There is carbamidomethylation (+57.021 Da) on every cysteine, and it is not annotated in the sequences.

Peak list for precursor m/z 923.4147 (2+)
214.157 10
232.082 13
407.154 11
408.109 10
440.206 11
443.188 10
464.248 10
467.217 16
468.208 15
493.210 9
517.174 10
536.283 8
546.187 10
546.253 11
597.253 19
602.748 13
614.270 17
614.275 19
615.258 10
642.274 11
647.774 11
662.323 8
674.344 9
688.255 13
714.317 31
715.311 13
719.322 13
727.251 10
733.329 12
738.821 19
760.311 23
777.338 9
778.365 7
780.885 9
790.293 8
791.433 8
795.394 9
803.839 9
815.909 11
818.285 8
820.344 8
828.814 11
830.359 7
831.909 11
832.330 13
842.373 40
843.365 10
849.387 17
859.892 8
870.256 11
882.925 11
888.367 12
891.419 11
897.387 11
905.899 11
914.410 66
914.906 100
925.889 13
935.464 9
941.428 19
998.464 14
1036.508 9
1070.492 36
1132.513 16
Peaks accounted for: 214.157 -> a2, 407.154 -> int. NEY, 464.248 -> y4-CH4SO, 467.217 -> b4-H2O, 468.208 -> b4-NH3, 597.253 -> b5-NH3, 614.275 -> b5, 760.311 -> b6-NH3, 777.338 -> b6, 830.359 -> b7-H2O, 888.367 -> b8-NH3, 891.419 -> precursor-CH4SO²⁺, 914.410 -> precursor-H2O²⁺, 914.906 -> precursor-NH3²⁺, 941.428 -> y8, 998.464 -> y9
Leading candidate: QLENEYAGIQGDM[+15.9949]AYK
Confidence: 90%
Close rivals: n/a
Modified residues: oxidation on M13
Backbone bonds with an ion: 4 of 15
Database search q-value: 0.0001

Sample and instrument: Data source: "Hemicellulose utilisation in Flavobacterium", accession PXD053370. This sample is of Flavobacterium sp. F52 origin. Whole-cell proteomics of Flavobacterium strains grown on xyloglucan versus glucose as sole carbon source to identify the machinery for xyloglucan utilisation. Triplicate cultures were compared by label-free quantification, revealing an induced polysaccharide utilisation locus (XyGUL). Sample conditions: material: whole cells; medium: minimal A medium with glucose. Proteins were digested with trypsin. Analysis was carried out on Orbitrap Fusion.